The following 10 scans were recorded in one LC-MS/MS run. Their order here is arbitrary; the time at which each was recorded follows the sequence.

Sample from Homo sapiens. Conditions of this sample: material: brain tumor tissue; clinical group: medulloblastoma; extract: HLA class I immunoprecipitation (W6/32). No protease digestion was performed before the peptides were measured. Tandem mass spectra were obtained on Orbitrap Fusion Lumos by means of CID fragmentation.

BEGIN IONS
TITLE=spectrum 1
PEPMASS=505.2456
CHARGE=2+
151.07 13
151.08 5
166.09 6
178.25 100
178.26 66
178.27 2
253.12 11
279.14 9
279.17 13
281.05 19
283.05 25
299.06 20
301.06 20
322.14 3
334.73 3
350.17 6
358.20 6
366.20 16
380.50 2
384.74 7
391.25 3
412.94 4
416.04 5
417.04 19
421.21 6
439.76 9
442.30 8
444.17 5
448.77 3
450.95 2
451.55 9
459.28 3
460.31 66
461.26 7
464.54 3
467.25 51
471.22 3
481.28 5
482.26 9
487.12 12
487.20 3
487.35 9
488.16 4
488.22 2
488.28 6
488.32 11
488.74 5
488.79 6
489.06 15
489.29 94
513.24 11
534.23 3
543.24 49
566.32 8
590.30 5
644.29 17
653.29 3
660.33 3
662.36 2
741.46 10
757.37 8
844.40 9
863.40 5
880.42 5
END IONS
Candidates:
1) DEAQVTLSF [99%]
Marked peaks: y1 = 166.09 | y2 = 253.12 | y3 = 366.20 | y4 = 467.25 | y5 = 566.32 | b4 = 444.17 | b5 = 543.24 | b6 = 644.29 | b7 = 757.37 | b8 = 844.40
RT: 69.6 min

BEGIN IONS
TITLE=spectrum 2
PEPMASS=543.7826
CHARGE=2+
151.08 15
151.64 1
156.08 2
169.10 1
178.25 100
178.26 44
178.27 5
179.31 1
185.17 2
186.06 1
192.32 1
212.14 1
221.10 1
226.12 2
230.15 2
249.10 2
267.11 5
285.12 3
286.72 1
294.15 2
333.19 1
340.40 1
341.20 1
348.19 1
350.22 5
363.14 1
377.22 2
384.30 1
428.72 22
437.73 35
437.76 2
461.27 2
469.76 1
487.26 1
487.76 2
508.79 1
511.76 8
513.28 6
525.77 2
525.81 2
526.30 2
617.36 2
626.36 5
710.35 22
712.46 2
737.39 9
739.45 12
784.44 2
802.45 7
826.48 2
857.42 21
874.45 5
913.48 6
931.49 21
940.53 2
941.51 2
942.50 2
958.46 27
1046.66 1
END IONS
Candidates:
1) KTFPNTIEH [99%]
Marked peaks: y1 = 156.08 | y2 = 285.12 | y6 = 710.35 | y7 = 857.42 | y8 = 958.46 | b2 = 230.15 | b3 = 377.22 | b7 = 802.45 | b8 = 931.49 | y2-H2O = 267.11 | b2-H2O = 212.14 | b7-H2O = 784.44 | b8-H2O = 913.48
RT: 27.7 min

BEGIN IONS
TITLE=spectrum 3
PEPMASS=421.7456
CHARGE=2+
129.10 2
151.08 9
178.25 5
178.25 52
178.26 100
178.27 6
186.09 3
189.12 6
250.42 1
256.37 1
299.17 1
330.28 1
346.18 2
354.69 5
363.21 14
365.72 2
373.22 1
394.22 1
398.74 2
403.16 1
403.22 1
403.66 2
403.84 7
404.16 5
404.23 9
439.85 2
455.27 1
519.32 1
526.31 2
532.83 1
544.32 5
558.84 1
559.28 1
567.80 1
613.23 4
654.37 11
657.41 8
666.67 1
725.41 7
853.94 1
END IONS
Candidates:
1) GQIRAQAV [99%]
Marked peaks: y2 = 189.12 | y5 = 544.32 | y6 = 657.41 | b2 = 186.09 | b3 = 299.17 | b4 = 455.27 | b5 = 526.31 | b6 = 654.37 | b7 = 725.41 | b7^2 = 363.21 | b7-NH3^2 = 354.69
RT: 22.5 min

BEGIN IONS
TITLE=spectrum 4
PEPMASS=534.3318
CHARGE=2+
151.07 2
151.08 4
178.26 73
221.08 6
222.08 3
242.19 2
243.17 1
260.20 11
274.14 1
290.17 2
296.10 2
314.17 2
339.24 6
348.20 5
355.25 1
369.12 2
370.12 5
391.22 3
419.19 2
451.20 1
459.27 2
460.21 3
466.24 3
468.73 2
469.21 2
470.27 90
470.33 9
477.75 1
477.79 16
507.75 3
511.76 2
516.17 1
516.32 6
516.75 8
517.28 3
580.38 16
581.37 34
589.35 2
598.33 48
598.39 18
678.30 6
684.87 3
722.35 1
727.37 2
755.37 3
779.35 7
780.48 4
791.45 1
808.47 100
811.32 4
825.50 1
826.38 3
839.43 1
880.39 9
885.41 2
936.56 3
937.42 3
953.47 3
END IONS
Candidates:
1) RVVDQPLKL [99%]
Marked peaks: y2 = 260.20 | y5 = 598.39 | b3 = 355.25 | b4 = 470.27 | b5 = 598.33 | b6^2 = 348.20 | b7 = 808.47 | b8 = 936.56 | y2-H2O = 242.19 | y2-NH3 = 243.17 | y5-NH3 = 581.37 | b7-NH3 = 791.45 | a7 = 780.48 | int. VVD = 314.17 | int. PLK = 339.24
RT: 40.2 min

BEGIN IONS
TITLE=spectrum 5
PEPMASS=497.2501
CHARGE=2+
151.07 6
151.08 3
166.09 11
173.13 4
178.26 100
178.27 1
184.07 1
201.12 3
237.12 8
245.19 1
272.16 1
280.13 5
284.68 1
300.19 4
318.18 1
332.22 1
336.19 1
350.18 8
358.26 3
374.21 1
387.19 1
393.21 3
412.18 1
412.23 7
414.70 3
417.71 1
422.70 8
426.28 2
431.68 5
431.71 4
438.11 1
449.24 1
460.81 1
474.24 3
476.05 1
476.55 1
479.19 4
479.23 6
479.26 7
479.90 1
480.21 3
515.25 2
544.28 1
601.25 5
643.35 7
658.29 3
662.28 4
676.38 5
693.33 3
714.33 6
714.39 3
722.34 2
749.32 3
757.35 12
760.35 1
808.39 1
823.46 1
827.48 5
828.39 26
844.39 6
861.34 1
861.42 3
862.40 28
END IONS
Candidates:
1) SLADQM[Oxidation]SLL [99%]
Marked peaks: y2 = 245.19 | y3 = 332.22 | y4 = 479.26 | y6 = 722.34 | b2 = 201.12 | b3 = 272.16 | b4 = 387.19 | b5 = 515.25 | b6 = 662.28 | b7 = 749.32 | b8 = 862.40 | b8-H2O = 844.39 | a2 = 173.13
Likely co-fragmented peptide: DEHLYVAF (2+, m/z 497.24): y1 = 166.09 | y2 = 237.12 | y3 = 336.19 | b5 = 658.29 | b6 = 757.35 | b7 = 828.39
RT: 63.5 min

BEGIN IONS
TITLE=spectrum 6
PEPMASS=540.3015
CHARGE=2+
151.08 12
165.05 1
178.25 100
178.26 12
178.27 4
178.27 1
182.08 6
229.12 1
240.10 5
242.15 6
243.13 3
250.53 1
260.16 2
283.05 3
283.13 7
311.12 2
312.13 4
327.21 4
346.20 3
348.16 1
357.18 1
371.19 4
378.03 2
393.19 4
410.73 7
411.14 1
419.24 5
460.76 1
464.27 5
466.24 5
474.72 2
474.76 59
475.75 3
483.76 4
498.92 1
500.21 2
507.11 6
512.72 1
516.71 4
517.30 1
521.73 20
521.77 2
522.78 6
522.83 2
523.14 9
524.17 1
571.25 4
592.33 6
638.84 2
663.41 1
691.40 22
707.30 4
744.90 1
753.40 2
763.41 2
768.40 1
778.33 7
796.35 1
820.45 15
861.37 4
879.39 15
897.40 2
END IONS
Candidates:
1) GLRHQVEQL [99%]
Marked peaks: y2 = 260.16 | y6 = 753.40 | b3 = 327.21 | b4 = 464.27 | b5 = 592.33 | b6 = 691.40 | b6^2 = 346.20 | b7 = 820.45 | b7^2 = 410.73 | b8^2 = 474.76 | y2-H2O = 242.15 | y2-NH3 = 243.13 | y3-H2O = 371.19 | b8-NH3^2 = 466.24 | a6 = 663.41 | int. QVE = 357.18
RT: 30.0 min

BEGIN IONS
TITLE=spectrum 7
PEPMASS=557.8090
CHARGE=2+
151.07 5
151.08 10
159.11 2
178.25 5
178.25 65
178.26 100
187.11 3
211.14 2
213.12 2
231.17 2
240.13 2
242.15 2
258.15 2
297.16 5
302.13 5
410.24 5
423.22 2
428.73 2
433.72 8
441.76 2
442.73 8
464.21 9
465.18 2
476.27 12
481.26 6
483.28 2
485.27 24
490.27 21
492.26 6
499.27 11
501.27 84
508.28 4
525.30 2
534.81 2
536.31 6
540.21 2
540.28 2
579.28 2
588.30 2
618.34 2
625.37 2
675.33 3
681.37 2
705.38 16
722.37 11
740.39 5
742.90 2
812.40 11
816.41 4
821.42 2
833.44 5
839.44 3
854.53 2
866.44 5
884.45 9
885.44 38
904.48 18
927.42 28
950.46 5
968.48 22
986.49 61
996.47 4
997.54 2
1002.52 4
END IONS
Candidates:
1) IPAQSKDGSIV [99%]
Marked peaks: y2 = 231.17 | y6 = 618.34 | y7 = 705.38 | y8 = 833.44 | y9 = 904.48 | y10^2 = 501.27 | b2 = 211.14 | b4 = 410.24 | b6 = 625.37 | b7 = 740.39 | b9 = 884.45 | b9^2 = 442.73 | b10 = 997.54 | b10^2 = 499.27 | y8-NH3 = 816.41 | y10-H2O^2 = 492.26 | b9-H2O = 866.44 | b9-H2O^2 = 433.72 | b10-H2O^2 = 490.27 | int. GSI-H2O = 240.13 | int. GSI = 258.15 | int. PAQ = 297.16
Likely co-fragmented peptide: KTYGEIFEK (2+, m/z 557.79): y3 = 423.22 | y4 = 536.31 | b5 = 579.28 | y6 = 722.37 | y7 = 885.44 | b8 = 968.48 | y8 = 986.49
RT: 34.1 min

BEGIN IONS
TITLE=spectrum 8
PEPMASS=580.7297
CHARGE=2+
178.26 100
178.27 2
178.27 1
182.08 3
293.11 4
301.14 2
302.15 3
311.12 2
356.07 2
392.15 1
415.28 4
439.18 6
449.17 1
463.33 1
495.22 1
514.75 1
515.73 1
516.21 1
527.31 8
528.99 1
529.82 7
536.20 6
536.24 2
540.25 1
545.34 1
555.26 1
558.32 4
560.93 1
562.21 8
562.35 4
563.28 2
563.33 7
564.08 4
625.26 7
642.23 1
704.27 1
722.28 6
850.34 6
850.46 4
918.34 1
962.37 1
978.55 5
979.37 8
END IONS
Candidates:
1) DEFGSWQEY [99%]
Marked peaks: y1 = 182.08 | y2 = 311.12 | y3 = 439.18 | y4 = 625.26 | b3 = 392.15 | b4 = 449.17 | b5 = 536.20 | b6 = 722.28 | b7 = 850.34 | b8 = 979.37 | y2-H2O = 293.11 | b6-H2O = 704.27
RT: 69.1 min

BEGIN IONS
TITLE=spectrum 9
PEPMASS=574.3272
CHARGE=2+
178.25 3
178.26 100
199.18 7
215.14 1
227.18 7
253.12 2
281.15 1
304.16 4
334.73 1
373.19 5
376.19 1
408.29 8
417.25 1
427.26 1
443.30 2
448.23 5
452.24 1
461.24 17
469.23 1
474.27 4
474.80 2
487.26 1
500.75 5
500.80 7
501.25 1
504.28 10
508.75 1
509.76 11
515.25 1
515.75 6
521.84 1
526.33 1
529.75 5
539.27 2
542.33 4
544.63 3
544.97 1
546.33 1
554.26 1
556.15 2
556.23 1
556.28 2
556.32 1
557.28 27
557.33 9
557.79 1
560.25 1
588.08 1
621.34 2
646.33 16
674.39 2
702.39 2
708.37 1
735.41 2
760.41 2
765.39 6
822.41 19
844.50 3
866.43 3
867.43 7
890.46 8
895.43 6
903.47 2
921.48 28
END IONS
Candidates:
1) LIVGGSFGLRE [99%]
Marked peaks: y2 = 304.16 | y3 = 417.25 | y4 = 474.27 | y5 = 621.34 | y6 = 708.37 | y7 = 765.39 | y8 = 822.41 | y9 = 921.48 | y9^2 = 461.24 | b2 = 227.18 | b7 = 674.39 | b9 = 844.50 | b10^2 = 500.80 | y9-H2O = 903.47 | y9-H2O^2 = 452.24 | a2 = 199.18
Likely co-fragmented peptide: RQYPTPFQL (2+, m/z 575.31): b3 = 448.23 | y4 = 504.28 | b5 = 646.33 | y6 = 702.39 | b7 = 890.46
RT: 59.8 min

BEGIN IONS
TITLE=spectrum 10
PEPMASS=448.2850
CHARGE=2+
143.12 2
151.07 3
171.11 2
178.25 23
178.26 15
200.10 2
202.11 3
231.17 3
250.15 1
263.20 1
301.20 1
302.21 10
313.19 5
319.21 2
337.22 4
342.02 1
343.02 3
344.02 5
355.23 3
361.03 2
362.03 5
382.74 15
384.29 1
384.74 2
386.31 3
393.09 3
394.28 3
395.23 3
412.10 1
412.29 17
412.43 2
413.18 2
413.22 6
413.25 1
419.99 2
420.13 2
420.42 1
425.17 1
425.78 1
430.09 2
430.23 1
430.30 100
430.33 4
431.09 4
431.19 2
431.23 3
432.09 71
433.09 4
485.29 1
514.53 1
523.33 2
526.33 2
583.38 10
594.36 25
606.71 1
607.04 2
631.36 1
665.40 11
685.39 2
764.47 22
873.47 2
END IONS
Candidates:
1) AQIPLAAVI [99%]
Marked peaks: y2 = 231.17 | y3 = 302.21 | y6 = 583.38 | b2 = 200.10 | b3 = 313.19 | b5 = 523.33 | b6 = 594.36 | b7 = 665.40 | b8 = 764.47
RT: 78.6 min